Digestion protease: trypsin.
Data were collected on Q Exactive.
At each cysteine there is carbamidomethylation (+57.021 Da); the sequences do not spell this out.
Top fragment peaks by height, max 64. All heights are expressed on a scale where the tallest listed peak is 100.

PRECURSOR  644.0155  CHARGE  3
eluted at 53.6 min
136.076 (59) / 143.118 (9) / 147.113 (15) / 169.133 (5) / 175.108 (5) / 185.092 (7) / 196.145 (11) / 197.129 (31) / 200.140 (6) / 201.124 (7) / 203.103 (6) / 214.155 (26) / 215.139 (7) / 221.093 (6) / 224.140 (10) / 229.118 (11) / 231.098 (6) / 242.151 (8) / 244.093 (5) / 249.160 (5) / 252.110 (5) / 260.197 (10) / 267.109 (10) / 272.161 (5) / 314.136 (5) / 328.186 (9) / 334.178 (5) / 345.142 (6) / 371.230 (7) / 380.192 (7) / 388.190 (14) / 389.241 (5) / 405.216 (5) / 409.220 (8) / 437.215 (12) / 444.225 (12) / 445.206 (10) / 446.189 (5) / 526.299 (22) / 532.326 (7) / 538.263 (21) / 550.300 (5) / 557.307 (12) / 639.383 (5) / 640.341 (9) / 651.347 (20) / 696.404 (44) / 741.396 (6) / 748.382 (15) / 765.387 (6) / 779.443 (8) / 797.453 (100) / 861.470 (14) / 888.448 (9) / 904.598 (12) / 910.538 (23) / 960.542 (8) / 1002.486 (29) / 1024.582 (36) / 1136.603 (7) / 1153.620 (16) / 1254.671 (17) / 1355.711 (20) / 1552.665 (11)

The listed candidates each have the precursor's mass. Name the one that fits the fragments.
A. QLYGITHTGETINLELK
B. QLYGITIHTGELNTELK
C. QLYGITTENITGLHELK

Answer: C (QLYGITTENITGLHELK). Tally of matched b and y ions: 7 for A, 7 for B and 14 for C.

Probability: 0.99
Fragment annotation: 136.076 immonium Y; 147.113 y1; 175.108 TT-CO internal; 185.092 TT-H2O internal; 197.129 IT-H2O internal; 203.103 TT internal; 214.155 a2; 215.139 IT internal; 221.093 YG internal; 224.140 b2-H2O; 231.098 TE internal; 242.151 b2; 244.093 EN internal; 260.197 y2; 267.109 HE internal; 272.161 GIT internal; 334.178 LYG internal; 345.142 TEN internal; 371.230 y3-H2O; 380.192 LHE internal; 388.190 b3-NH3; 389.241 y3; 405.216 b3; 409.220 TGLH internal; 437.215 GLHE internal; 444.225 b4-H2O; 445.206 b4-NH3; 446.189 TTEN internal; 526.299 y4; 557.307 b5-H2O; 639.383 y5; 696.404 y6; 779.443 y7-H2O; 797.453 y7; 888.448 b8-H2O; 910.538 y8; 1002.486 b9-H2O; 1024.582 y9; 1136.603 y10-NH3; 1153.620 y10; 1254.671 y11; 1355.711 y12